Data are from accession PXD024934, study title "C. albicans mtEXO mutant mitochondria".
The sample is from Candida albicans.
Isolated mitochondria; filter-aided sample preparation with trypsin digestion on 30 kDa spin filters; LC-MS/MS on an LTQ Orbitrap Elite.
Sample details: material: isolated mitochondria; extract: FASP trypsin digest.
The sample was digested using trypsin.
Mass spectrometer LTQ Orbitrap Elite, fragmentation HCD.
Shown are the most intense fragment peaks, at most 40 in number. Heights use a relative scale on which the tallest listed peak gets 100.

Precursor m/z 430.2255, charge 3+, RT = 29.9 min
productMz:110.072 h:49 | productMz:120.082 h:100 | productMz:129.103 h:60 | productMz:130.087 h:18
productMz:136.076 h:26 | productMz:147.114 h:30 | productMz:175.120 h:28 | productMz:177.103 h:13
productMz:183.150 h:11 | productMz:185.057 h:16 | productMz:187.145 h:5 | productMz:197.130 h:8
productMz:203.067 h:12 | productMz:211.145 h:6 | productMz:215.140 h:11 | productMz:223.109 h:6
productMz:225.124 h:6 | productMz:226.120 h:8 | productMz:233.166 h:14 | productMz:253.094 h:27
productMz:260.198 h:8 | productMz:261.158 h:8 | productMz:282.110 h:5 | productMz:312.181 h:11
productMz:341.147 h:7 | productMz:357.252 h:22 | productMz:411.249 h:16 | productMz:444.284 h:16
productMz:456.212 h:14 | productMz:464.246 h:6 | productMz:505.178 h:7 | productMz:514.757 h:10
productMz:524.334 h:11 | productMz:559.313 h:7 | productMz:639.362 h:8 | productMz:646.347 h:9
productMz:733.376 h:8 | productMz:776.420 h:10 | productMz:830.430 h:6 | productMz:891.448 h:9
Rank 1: FLHDHDIVHR [confident, 99%]
Modifications: none
Explained intensity: 46%
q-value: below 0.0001
From protein: non-specific serine/threonine protein kinase (PTK2, Q5A4M7)
Residues: 353-362
Protein's organism: Candida albicans
Measured neutral mass: 1287.655 Da
Residues the ladder does not order: F1-L2
Fragment assignments: 110.072 immonium H, 120.082 immonium F, 175.120 y1, 233.166 a2, 253.094 int(HD), 261.158 b2, 312.181 y2, 411.249 y3, 514.757 y8(2+), 524.334 y4, 639.362 y5, 776.420 y6, 891.448 y7